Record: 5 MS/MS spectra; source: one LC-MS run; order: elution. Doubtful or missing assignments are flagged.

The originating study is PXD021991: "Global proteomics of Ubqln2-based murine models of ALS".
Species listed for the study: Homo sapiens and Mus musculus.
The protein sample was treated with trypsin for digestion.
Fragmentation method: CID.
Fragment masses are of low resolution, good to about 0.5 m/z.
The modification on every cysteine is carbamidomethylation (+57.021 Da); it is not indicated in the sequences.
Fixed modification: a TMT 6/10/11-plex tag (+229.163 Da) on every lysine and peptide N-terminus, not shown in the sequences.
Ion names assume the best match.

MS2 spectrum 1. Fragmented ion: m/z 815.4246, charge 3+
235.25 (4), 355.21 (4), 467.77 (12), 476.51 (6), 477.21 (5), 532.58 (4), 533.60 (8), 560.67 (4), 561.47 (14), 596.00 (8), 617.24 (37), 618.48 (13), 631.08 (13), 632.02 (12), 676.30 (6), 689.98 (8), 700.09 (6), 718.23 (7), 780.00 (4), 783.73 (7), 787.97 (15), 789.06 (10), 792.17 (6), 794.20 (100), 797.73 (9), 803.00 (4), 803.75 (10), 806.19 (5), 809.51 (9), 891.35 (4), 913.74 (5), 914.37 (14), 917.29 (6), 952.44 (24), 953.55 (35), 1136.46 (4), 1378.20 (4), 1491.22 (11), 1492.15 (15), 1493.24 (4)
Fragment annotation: 617.24 (y4) | 718.23 (y5 +T) | 952.44 (y7 +PH) | 476.51 (y7++) | 676.30 (b4) | 917.29 (b6 +IQ) | 914.37 (b15++) | 631.08 (b10-H2O++) | 953.55 (b16-H2O++) | 561.47 (b8++ or b3)
Sequences that fit: {"EDSDIQM[Oxidation]GSAVLPHTPGSK with an M+1 precursor": "very strong, 99%"}
Matched intensity: 34% | Bonds covered: 5 of 18

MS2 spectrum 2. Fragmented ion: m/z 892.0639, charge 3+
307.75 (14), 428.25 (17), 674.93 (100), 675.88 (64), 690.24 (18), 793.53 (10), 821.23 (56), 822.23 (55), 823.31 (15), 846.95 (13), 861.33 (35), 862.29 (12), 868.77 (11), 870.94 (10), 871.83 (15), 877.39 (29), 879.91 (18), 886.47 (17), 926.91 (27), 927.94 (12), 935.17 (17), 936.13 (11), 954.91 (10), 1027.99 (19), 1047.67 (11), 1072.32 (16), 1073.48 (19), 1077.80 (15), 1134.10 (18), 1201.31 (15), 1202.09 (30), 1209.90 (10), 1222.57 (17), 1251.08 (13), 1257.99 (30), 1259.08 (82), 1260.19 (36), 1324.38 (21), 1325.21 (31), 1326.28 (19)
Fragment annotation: 428.25 (y3 +RPR) | 307.75 (y5++ +GE) | 674.93 (y10++) | 1077.80 (y17++) | 690.24 (b4) | 821.23 (b5 +M) | 1324.38 (b9) | 1201.31 (b17++) | 1072.32 (y8-NH3) | 868.77 (y13-H2O++)
Sequences that fit: {"CQTAMPQYDCVWCEGERPR with an M+2 precursor": "very strong, 98%"}
Matched intensity: 29% | Bonds covered: 7 of 18

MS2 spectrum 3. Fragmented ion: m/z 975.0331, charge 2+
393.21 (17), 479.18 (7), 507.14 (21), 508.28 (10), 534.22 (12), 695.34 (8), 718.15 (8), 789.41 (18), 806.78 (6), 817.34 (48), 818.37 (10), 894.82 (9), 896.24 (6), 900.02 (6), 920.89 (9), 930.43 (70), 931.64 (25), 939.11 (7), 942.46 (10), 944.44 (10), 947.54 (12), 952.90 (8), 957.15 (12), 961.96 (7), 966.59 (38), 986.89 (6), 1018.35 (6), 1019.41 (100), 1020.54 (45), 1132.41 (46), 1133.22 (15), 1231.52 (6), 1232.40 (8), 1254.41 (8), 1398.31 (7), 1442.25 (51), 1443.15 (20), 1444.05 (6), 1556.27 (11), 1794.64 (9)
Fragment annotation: 534.22 (y3 +TGK) | 1019.41 (y7) | 1132.41 (y8 +L) | 1231.52 (y9 +V) | 393.21 (b1 +Y) | 507.14 (b2 +N) | 718.15 (b4 +PN) | 817.34 (b5 +V) | 930.43 (b6 +L) | 479.18 (a2) | 789.41 (a5) | 818.37 (b5 M+1) | 1020.54 (y7 M+1) | 1133.22 (y8 M+1)
Sequences that fit: {"YNPNVLPVQ[Deamidated]CTGK": "weak, 55%"}

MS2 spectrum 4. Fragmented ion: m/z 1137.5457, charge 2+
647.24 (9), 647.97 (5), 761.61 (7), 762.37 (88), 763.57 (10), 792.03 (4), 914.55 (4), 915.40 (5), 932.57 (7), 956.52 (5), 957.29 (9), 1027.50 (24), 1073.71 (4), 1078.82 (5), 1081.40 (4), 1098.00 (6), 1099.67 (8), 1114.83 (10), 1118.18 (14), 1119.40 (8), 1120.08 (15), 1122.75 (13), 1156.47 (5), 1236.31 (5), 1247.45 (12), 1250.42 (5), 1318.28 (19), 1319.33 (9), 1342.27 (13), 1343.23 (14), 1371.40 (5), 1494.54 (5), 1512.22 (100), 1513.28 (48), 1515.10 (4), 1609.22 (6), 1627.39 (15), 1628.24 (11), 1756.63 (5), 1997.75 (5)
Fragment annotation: 956.52 (y8) | 1027.50 (y9 +A) | 1156.47 (y10 +E) | 1756.63 (y15) | 647.24 (b3 +CQE) | 762.37 (b4 +N[Deamidated]) | 932.57 (b6 +GL) | 1118.18 (b7 +W) | 1247.45 (b8 +E) | 1318.28 (b9 +A) | 1494.54 (y13-H2O) | 914.55 (b6-H2O) | 915.40 (b6-NH3) | 763.57 (b4 M+1) | 1319.33 (b9 M+1)
Sequences that fit: {"CQEN[Deamidated]GLWEAPQISCVPR": "strong, 90%"}
Error: -0.1 ppm | Matched intensity: 40% | Bonds covered: 7 of 16

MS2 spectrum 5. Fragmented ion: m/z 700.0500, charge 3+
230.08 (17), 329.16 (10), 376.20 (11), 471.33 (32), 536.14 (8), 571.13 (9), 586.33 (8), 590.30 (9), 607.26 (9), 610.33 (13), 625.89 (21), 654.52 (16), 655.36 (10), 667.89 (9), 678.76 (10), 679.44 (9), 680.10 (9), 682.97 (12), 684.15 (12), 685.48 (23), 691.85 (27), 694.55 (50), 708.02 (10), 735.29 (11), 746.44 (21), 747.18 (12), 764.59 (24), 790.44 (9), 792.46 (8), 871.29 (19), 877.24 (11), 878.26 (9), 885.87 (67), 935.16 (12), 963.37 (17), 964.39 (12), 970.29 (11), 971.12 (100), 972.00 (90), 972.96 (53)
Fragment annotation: 376.20 (y1 +K) | 536.14 (y2 +C) | 607.26 (y3 +A) | 735.29 (y4 +Q) | 586.33 (y8++) | 679.44 (y10++ +SV) | 708.02 (y11++ +G) | 764.59 (y12++ +I) | 885.87 (y14++ +NQ) | 329.16 (b1 +V) | 571.13 (b3 +NQ) | 684.15 (b4 +I) | 625.89 (b10++) | 746.44 (b12++ +IQ) | 590.30 (b9++ or y3-NH3)
Sequences that fit: {"VNQIGSVTEAIQACK with a sodium ion in place of a proton (+21.982 Da) (unlocalised)": "strong, 90%"}